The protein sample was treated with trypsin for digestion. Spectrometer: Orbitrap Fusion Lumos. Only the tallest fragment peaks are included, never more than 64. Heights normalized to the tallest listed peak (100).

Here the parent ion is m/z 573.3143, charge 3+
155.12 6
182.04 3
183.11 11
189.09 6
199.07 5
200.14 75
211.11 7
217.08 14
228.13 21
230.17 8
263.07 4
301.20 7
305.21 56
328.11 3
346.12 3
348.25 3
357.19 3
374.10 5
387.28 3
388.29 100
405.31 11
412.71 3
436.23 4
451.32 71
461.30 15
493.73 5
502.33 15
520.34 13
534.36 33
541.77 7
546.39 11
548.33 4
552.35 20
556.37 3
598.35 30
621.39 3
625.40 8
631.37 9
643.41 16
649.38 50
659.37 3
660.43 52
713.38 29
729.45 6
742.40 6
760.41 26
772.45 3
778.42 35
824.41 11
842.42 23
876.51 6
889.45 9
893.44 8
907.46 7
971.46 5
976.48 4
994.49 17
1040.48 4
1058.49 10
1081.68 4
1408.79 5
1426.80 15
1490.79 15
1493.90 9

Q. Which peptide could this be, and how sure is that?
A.
- NLK[+304.2071]SEEDM[+15.9949]K[+304.2071] (99%)

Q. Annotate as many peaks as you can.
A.
| m/z | ion |
|---|---|
| 200.14 | a2 |
| 211.11 | b2-NH3 |
| 228.13 | b2 |
| 305.21 | tag ion |
| 328.11 | int. SEE-H2O |
| 346.12 | int. SEE |
| 357.19 | y3 2+ |
| 412.71 | y4-H2O 2+ |
| 451.32 | y1 |
| 534.36 | y2-CH4SO |
| 598.35 | y2 |
| 643.41 | b3-NH3 |
| 649.38 | y3-CH4SO |
| 660.43 | b3 |
| 713.38 | y3 |
| 729.45 | b4-H2O |
| 778.42 | y4-CH4SO |
| 824.41 | y4-H2O |
| 842.42 | y4 |
| 876.51 | b5 |
| 907.46 | y5-CH4SO |
| 971.46 | y5 |
| 994.49 | y6-CH4SO |
| 1040.48 | y6-H2O |
| 1058.49 | y6 |
| 1426.80 | y7-CH4SO |
| 1490.79 | y7 |

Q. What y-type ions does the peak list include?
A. y1, y2, y3, y4, y5, y6 and y7.